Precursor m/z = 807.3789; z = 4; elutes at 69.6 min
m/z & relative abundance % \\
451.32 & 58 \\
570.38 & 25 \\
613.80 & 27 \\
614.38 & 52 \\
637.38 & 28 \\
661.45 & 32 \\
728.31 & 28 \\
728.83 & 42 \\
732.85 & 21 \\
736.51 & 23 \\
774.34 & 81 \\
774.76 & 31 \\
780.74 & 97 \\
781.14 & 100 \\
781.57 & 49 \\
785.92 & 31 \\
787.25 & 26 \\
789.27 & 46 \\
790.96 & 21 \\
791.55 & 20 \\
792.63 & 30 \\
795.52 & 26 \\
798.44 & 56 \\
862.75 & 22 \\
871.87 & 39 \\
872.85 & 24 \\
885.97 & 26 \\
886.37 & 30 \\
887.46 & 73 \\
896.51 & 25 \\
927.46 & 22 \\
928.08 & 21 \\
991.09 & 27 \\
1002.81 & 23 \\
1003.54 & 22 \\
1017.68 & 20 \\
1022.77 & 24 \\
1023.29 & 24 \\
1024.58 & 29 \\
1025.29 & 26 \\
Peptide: (tmtpro)-RDQC(cam)SELFDDEATESHDIC(cam)YK(tmtpro) (confidence 0.99)
PTMs: a TMTpro tag on the N-terminus, carbamidomethylation on C4, carbamidomethylation on C19 and a TMTpro tag on K21; Mass error: +0.8 ppm; Explained intensity: 41%; Bond coverage: 10 of 20; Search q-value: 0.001; Protein's organism: Macaca mulatta; Measured neutral mass: 3225.486 Da; Order not shown by the fragments: R1-L7, F8-D9, E11-A12, T13-E14, H16-D17
Annotated peaks:
m/z 451.32: y1
m/z 570.38: y6^2
m/z 613.80: y7^2
m/z 614.38: y2
m/z 728.31: b9^2
m/z 774.34: y3
m/z 780.74: b17^3
m/z 785.92: b10^2
m/z 871.87: b19^3
m/z 885.97: b12^2
m/z 887.46: y4
m/z 927.46: b13-18^2
m/z 1017.68: y14^2

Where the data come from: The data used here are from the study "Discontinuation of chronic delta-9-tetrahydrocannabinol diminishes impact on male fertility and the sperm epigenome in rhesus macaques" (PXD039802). The material is from Macaca mulatta. Protein cleavage by trypsin. Instrument for these spectra: Orbitrap Fusion. Fragments were measured at unit resolution, so match them within 0.5 m/z.